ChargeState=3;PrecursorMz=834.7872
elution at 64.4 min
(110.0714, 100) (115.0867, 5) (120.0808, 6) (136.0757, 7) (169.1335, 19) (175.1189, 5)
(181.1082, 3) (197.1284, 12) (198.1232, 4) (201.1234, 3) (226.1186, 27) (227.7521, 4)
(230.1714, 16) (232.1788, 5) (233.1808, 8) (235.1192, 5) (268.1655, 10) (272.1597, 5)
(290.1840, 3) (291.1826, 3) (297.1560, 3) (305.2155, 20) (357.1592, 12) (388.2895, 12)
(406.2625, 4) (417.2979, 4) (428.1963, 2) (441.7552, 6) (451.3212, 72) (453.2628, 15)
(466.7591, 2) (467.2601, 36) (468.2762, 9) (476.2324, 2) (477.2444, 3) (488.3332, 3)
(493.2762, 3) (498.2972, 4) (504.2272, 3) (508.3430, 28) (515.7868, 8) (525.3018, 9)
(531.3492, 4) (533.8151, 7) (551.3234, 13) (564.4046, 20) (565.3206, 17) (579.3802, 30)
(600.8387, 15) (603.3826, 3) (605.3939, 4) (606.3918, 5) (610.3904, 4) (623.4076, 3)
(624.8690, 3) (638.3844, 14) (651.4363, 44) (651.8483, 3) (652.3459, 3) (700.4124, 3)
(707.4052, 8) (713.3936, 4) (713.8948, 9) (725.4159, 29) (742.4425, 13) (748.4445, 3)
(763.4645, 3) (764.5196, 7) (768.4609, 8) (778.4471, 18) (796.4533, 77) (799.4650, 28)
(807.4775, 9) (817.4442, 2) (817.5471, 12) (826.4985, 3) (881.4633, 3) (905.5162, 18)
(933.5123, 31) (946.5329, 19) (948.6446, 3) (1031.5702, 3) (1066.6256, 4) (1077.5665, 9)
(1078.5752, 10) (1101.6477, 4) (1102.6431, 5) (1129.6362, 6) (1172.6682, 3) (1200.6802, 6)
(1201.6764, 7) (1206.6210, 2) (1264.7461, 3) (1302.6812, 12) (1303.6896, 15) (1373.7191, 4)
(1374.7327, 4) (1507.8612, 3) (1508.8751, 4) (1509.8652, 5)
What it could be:
* [TMTpro]-YGLSAHPVAPQMFGYAGK[TMTpro] | 0.99
Mods: a TMTpro tag on the N-terminus and a TMTpro tag on K18
Molecular formula: C104[13C]14H178N24[15N]4O29S
Mass error: +0.5 ppm
Protein: Sterol carrier protein 2 (SCP2, P22307)
Location: 151-168
Organism: Homo sapiens
Neutral mass: 2501.340 Da
Residues whose order the peaks leave open: P10-Q11
Ions assigned: 110.0714 = imm(H); 796.4533 = b5; 451.3212 = y1; 467.2601 = b6(2+); 933.5123 = b6; 579.3802 = y3; 725.4159 = b4; 508.3430 = y2; 799.4650 = y5; 226.1186 = internal PQ; 305.2155 = tag ion; 946.5329 = y6; 169.1335 = internal PV-28; 905.5162 = a6; 778.4471 = b5-18; 565.3206 = b8(2+); 1303.6896 = y9 M+1; 600.8387 = b9(2+); 638.3844 = b3; 742.4425 = y4; 1302.6812 = y9; 357.1592 = internal PQM; 197.1284 = internal PV; 268.1655 = internal PVA; 1078.5752 = y7 M+1; 468.2762 = b1; 1077.5665 = y7; 525.3018 = b2; 768.4609 = a5; 707.4052 = b4-18; 515.7868 = b7(2+); 1201.6764 = b9 M+1; 136.0757 = imm(Y); 120.0808 = imm(F); 1129.6362 = b8; 1200.6802 = b9; 235.1192 = internal HP; 272.1597 = internal LSA; 1374.7327 = y10 M+1; 610.3904 = a3; 713.3936 = b11(2+); 198.1232 = internal PQ-28; 1373.7191 = y10; 297.1560 = internal APQ; 652.3459 = y9(2+) M+1; 493.2762 = internal PVAPQ; 201.1234 = internal LS; 651.8483 = y9(2+); 1172.6682 = a9; 504.2272 = internal PQMF; 428.1963 = internal APQM

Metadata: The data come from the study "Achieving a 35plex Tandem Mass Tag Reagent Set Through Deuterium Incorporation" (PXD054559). Taxon: Homo sapiens. Recorded for this sample: material: cells. For digestion, trypsin was used. Method used for fragmentation: HCD.